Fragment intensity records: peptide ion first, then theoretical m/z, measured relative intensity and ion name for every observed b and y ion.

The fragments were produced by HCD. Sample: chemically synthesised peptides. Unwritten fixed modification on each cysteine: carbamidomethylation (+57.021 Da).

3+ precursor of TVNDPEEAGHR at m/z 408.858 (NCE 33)
> 795.374 | 100.0 y7
> 569.279 | 74.0 y5
> 398.191 | 70.0 y7²⁺
> 440.236 | 63.0 y4
> 698.322 | 61.0 y6
> 175.119 | 57.0 y1
> 369.199 | 38.0 y3
> 201.123 | 23.0 b2
> 312.178 | 11.0 y2
> 455.704 | 7.0 y8²⁺
> 430.193 | 6.0 b4
> 910.401 | 6.0 y8

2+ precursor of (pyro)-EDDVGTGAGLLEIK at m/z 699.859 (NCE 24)
> 958.557 | 100.0 y10
> 800.488 | 83.0 y8
> 441.162 | 38.0 b4
> 672.429 | 36.0 y6
> 260.197 | 30.0 y2
> 599.231 | 27.0 b6
> 901.535 | 26.0 y9
> 147.113 | 25.0 y1
> 498.183 | 25.0 b5
> 502.324 | 24.0 y4
> 389.239 | 21.0 y3
> 743.466 | 18.0 y7
> 342.093 | 15.0 b3
> 784.311 | 14.0 b9
> 656.252 | 12.0 b7
> 897.395 | 11.0 b10
> 727.289 | 10.0 b8
> 615.408 | 8.0 y5
> 529.316 | 7.0 y11²⁺
> 1010.479 | 6.0 b11
> 479.782 | 2.0 y10²⁺

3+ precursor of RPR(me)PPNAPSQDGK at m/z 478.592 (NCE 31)
> 615.821 | 100.0 b11²⁺
> 204.134 | 36.0 y2
> 644.331 | 23.0 b12²⁺
> 558.307 | 15.0 b10²⁺
> 402.235 | 10.0 b7²⁺
> 494.278 | 10.0 b9²⁺
> 147.113 | 6.0 y1
> 631.305 | 6.0 y6
> 319.161 | 5.0 y3
> 366.717 | 3.0 b6²⁺
> 316.156 | 2.0 y6²⁺
> 702.342 | 2.0 y7
> 254.161 | 1.0 b2
> 450.762 | 1.0 b8²⁺
> 505.749 | 1.0 y10²⁺
> 534.252 | 1.0 y5

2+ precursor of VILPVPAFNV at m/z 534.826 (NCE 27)
> 213.160 | 100.0 b2
> 547.287 | 91.0 y5
> 743.409 | 31.0 y7
> 232.129 | 28.0 y2
> 326.244 | 27.0 b3
> 856.493 | 21.0 y8
> 690.455 | 20.0 b7
> 522.365 | 19.0 b5
> 118.086 | 14.0 y1
> 423.297 | 13.0 b4
> 837.523 | 12.0 b8
> 379.198 | 10.0 y3
> 951.566 | 6.0 b9